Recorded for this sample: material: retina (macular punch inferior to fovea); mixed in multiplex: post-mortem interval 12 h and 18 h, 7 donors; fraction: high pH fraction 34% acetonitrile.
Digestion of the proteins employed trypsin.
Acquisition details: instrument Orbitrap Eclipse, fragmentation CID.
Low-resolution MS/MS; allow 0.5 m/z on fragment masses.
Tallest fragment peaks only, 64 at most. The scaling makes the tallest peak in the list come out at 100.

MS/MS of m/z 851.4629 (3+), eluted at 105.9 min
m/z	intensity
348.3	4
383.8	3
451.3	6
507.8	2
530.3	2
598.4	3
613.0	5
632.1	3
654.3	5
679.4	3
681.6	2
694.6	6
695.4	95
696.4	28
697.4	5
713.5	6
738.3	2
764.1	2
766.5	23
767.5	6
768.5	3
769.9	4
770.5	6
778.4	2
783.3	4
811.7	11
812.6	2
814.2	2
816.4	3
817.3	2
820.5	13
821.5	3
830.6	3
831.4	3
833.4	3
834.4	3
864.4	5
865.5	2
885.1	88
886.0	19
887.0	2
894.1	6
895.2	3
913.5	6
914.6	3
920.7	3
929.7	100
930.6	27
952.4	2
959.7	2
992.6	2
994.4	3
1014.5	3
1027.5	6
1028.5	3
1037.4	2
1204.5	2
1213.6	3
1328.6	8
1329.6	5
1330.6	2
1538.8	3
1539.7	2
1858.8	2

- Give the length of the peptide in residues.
  Residues: 16.

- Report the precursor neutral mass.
  That works out to 2551.367 Da: (m/z − 1.00728) × 3.

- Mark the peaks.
  348.3,y3++
383.8,y4++
451.3,y1
507.8,y6++
598.4,y2
613.0,y8++
654.3,b2
695.4,y3
696.4,y3 isotope
713.5,b9++
766.5,y4
767.5,y4 isotope
769.9,b10++
811.7,b11-H2O++
820.5,b11++
864.4,b4
865.5,b4 isotope
885.1,b12-H2O++
894.1,b12++
913.5,y5
914.6,y5 isotope
929.7,b13++
1014.5,y6
1027.5,b5
1028.5,b5 isotope
1213.6,b7
1328.6,b8
1329.6,b8 isotope
1538.8,b10
1539.7,b10 isotope

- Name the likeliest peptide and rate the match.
  [+304.2071]-YWPLYGEDPITFAPFK[+304.2071], probability 99%

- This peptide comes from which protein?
  Tyrosine-protein phosphatase non-receptor type 12 (PTPN12, Q05209), residues 146 to 161.

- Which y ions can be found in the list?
  y1, y2, y3, y4, y5, y6 and y8.

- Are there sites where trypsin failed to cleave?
  It has none.

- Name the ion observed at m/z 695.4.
  That's y3 at m/z 695.4, in other words the last 3 residues (PFK), charge 1+.